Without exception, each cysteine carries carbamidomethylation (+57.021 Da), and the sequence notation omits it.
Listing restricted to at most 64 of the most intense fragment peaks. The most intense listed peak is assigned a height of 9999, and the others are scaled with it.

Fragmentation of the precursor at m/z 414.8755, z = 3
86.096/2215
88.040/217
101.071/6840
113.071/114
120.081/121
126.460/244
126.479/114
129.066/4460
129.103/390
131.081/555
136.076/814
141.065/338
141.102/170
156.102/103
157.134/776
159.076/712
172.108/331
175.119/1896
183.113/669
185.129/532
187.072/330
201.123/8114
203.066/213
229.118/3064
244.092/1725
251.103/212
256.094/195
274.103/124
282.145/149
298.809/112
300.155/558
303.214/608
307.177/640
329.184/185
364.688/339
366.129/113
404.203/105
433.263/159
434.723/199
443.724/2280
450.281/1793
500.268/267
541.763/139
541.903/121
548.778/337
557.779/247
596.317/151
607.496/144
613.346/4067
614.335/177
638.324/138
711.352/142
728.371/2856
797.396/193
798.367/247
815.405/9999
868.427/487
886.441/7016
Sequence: GADLASDYFKR (0.99)
Order not shown by the fragments: G1-A2
What each peak is:
815.405 y6
201.123 int DL-CO
886.441 y7
101.071 a2
129.066 b2
613.346 y4
229.118 int DL
728.371 y5
443.724 y7++
86.096 immonium L/I
175.119 y1
450.281 y3
244.092 b3
136.076 immonium Y
157.134 int LA-CO
159.076 int AS
307.177 y4++
303.214 y2
300.155 int ADL
131.081 int AS-CO
185.129 int LA
868.427 y7-H2O
364.688 y5++
141.065 int AS-H2O
548.778 y9-H2O++
187.072 int AD
500.268 y8++
557.779 y9++
88.040 immonium D
203.066 int SD
434.723 y7-H2O++
256.094 int ASD-H2O
797.396 y6-H2O
596.317 y4-NH3
711.352 y5-NH3
274.103 int ASD
120.081 immonium F
366.129 int SDY

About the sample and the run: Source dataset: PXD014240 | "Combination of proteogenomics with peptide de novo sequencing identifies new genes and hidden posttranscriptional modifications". Sample: Sordaria macrospora. The sample: strain: R19027 (wild type); genotype: wild type; genome: PRJNA391581; material: mycelium; time: 7 days; medium: BMM liquid medium; method: trypsin digestion, pH 8. Digest: trypsin.